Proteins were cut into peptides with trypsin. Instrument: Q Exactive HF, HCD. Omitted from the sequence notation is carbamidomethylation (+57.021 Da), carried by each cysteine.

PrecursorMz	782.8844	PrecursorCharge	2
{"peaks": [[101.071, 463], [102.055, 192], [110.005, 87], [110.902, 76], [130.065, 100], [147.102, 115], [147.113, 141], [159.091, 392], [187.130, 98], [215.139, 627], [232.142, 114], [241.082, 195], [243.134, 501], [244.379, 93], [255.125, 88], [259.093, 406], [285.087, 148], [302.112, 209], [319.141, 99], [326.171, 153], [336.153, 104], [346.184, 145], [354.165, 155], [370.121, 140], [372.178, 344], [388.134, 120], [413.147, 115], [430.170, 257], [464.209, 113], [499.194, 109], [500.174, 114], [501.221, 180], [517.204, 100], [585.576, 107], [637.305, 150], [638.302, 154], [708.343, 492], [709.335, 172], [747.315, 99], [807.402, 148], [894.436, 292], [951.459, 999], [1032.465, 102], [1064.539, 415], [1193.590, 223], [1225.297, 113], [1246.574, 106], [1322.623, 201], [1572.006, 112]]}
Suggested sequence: IEEELGSVAQYNGR (firm)
Formula: C66H105N19O25
Mass error: +0.9 ppm
Backbone bonds with an ion: 10 of 13
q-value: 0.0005
Precursor neutral mass: 1563.754 Da
Stretches of unproven order: I1-E2, Q10-Y11, G13-R14
Labelled peaks:
* 101.071 = imm. Q
* 102.055 = imm. E
* 215.139 = a(2)+
* 232.142 = y(2)+
* 241.082 = internal EE-H2O
* 243.134 = b(2)+
* 259.093 = internal EE
* 346.184 = y(3)+
* 354.165 = b(3)-H2O+
* 370.121 = internal EEE-H2O
* 372.178 = b(3)+
* 388.134 = internal EEE
* 501.221 = b(4)+
* 637.305 = y(5)+
* 708.343 = y(6)+
* 807.402 = y(7)+
* 894.436 = y(8)+
* 951.459 = y(9)+
* 1064.539 = y(10)+
* 1193.590 = y(11)+
* 1322.623 = y(12)+